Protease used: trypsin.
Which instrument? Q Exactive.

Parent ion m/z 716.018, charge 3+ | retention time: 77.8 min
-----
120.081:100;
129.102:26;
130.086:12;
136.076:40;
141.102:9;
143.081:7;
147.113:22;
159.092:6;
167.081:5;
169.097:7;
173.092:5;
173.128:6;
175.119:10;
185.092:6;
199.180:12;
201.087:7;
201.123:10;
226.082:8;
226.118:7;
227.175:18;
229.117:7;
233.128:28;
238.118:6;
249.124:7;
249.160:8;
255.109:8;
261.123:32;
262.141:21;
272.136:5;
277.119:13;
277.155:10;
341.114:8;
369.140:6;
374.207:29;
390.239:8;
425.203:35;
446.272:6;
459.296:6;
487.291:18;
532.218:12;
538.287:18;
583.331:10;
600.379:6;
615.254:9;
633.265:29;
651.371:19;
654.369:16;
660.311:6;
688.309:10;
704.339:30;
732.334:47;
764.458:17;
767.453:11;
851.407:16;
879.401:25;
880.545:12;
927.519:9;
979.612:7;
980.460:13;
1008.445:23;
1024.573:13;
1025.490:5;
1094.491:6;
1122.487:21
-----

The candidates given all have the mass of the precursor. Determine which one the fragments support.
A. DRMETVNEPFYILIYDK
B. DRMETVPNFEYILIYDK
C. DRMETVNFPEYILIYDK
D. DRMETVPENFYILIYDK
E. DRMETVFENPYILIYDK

Choose E, DRMETVFENPYILIYDK. Matched b and y ions per candidate: 11 for A, 11 for B, 11 for C, 11 for D and 15 for E.

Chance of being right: 0.90
Peak identities:
120.08  Imm-F
129.10  y1-H2O
130.09  y1-NH3
136.08  Imm-Y
147.11  y1
173.13  int. TV-CO
199.18  int. IL-CO
201.12  int. TV
227.18  int. IL
233.13  int. PY-CO
249.12  int. FE-CO
249.16  int. YI-CO
255.11  b2-NH3
261.12  int. PY
262.14  y2
272.14  b2
277.12  int. FE
277.16  int. YI
374.21  int. PYI
390.24  int. YIL
425.20  y3
487.29  int. PYIL
532.22  b4
538.29  y4
600.38  int. PYILI
615.25  b5-H2O
633.27  b5
651.37  y5
704.34  a6
732.33  b6
764.46  y6
851.41  a7
879.40  b7
927.52  y7
1008.45  b8
1024.57  y8
1094.49  a9
1122.49  b9